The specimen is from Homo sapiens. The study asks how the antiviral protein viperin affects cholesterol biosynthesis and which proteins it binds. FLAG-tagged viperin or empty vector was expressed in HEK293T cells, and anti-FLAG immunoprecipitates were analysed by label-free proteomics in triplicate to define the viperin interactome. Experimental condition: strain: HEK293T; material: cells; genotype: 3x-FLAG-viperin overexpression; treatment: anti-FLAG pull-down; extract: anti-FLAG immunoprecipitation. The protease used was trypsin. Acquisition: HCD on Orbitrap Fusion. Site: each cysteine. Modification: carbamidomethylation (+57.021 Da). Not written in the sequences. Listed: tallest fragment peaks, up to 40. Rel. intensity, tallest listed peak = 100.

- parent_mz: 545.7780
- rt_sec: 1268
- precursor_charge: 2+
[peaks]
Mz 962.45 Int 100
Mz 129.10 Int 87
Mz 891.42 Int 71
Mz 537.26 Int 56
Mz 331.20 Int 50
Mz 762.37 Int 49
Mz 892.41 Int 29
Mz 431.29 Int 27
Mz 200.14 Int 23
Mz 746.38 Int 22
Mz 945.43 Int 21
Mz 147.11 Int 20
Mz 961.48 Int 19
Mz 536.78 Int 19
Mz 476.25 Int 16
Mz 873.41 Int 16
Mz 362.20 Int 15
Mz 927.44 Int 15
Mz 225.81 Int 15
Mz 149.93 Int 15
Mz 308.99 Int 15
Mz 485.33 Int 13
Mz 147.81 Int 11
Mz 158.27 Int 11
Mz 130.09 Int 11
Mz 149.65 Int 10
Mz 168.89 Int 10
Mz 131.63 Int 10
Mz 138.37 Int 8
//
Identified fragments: 147.11 is y1 +K, 362.20 is y3 +QS, 476.25 is y4 +N, 762.37 is y7 +GTQ, 962.45 is y9 +AE, 200.14 is b2 +KA, 129.10 is y1-H2O, 130.09 is y1-NH3, 873.41 is y8-H2O, 945.43 is y9-NH3, 537.26 is p-NH3^2+
Best match: KAEGTQNQSK
Probability correct: 0.99
Other candidates: n/a
Monoisotopic mass: 1089.5415 Da
Mass error: -0.0 ppm
Bonds covered: 6 of 9
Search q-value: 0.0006
Source protein: Ribosome-binding protein 1 (RRBP1, Q9P2E9)
Species: Homo sapiens
Order not shown by the fragments: G4-Q6, Q8-S9